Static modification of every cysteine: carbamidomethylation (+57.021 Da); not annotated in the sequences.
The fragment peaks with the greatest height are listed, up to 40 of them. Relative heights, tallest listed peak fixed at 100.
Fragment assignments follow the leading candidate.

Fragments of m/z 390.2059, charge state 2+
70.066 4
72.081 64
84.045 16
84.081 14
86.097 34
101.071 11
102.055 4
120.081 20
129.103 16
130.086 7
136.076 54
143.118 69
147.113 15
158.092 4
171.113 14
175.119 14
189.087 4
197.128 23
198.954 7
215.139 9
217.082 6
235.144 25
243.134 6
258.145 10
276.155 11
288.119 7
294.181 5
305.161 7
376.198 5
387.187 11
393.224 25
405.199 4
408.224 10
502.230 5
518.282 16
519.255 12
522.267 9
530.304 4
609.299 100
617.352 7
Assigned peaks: 175.119 [y1 +R]; 393.224 [y3 +AF]; 522.267 [y4 +E]; 609.299 [y5 +S]; 171.113 [b2 +AV]; 258.145 [b3 +S]; 387.187 [b4 +E]; 158.092 [y1-NH3]; 305.161 [y2-NH3]; 376.198 [y3-NH3]; 143.118 [a2]; 189.087 [internal SE-CO]; 217.082 [internal SE]; 288.119 [internal SEA]; 72.081 [imm V]; 84.045 [imm E-H2O]; 102.055 [imm E]; 120.081 [imm F]
Top hit: AVSEAFR
Assignment confidence: 98%
Modified residues: none; Molecular formula: C34H54N10O11; Theoretical neutral mass: 778.3974 Da; Precursor error: -0.1 ppm; Explained intensity: 57%; Protein: Ion-translocating oxidoreductase complex subunit C (rnfC, A0A0B7GX01); Order not fixed by the main ion series: A1-V2, A5-F6

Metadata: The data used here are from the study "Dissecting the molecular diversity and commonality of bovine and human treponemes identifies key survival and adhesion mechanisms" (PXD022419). Sample details: organism: Treponema phagedenis; material: cell pellet. The peptides result from digestion with trypsin. Acquisition instrument: Q Exactive.